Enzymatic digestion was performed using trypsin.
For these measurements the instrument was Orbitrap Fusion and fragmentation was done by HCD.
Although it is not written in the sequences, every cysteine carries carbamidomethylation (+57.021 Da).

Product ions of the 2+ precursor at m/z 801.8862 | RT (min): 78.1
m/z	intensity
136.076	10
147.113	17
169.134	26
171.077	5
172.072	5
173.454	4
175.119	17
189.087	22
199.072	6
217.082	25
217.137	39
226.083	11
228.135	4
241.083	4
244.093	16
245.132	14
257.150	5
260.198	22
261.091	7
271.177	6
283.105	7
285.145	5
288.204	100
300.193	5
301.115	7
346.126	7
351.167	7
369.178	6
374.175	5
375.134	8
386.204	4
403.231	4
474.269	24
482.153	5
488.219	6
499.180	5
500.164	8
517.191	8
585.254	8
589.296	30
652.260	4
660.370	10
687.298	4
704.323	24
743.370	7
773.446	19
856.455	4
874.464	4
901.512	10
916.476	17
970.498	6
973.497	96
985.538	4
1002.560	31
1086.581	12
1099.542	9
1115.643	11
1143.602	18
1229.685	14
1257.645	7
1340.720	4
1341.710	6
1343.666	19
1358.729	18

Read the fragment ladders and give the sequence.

The precursor's neutral mass is 1601.758 Da, given m/z 801.8862 and charge 2+.

The y series is read from the C-terminus and starts from water plus a proton (19.018):
y1 175.119: +156.101 = R
y2 288.204: +113.085 = L/I
y3 403.231: +115.027 = D
y4 474.269: +71.038 = A
y5 589.296: +115.027 = D
y6 704.323: +115.027 = D
y8 916.476: +212.153 = a gap (could be L/I + V, in either order)
y9 973.497: +57.021 = G
y10 1086.581: +113.084 = L/I
y11 1143.602: +57.021 = G
y12 1257.645: +114.043 = N
The last y ion falls 345.12 short of MH+, which corresponds to unidentified residues

From the N-terminus, the b series, with one proton (1.007) as its origin:
b2 217.082: +216.075 = a gap (could be D + T, or E + S, in either order)
b3 346.126: +129.044 = E
b5 517.191: +171.065 = a gap (could be G + N, in either order)
b7 687.298: +170.107 = a gap (could be A + V, or G + L/I, in either order)

These steps get as far as [216.075]ENGLG[212.153]DDADLR, leaving the gaps open. Leu and Ile weigh the same, so both are written L.

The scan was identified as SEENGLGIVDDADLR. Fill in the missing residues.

- SE: calculated 216.075, observed 216.075
- IV: calculated 212.152, observed 212.153
The whole peptide comes to 1601.753 Da, against 1601.758 measured.

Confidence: 0.99
Assignments:
  288.204 y2
  973.497 y9
  589.296 y5
  217.082 b2
  474.269 y4
  704.323 y6
  189.087 a2
  1143.602 y11
  175.119 y1
  916.476 y8
  244.093 internal EN
  1086.581 y10
  226.083 internal EN-H2O
  500.164 b5-NH3
  517.191 b5
  346.126 b3
  1257.645 y12
  283.105 internal ENG-H2O
  301.115 internal ENG
  271.177 y2-NH3
  199.072 b2-H2O
  499.180 b5-H2O
  172.072 internal NG
  403.231 y3
  386.204 y3-NH3
  687.298 b7
  228.135 internal GLG